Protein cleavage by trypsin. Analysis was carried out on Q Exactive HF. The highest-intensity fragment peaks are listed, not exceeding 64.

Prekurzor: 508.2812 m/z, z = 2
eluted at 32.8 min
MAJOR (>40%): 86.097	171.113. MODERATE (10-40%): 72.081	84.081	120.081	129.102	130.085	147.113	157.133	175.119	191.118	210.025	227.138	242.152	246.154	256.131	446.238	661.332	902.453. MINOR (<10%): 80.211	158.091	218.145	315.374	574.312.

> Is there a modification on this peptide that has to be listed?
Negative.

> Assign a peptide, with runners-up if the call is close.
IGALSQAEAR
Probability correct: 99%
Could also be: none

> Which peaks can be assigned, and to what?
ion	m/z
immonium L/I	86.097
y1-NH3	158.091
b2	171.113
y1	175.119
b3	242.152
y2	246.154
y4	446.238
y6	661.332
y9	902.453

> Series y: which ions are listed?
y1, y2, y4, y6 and y9.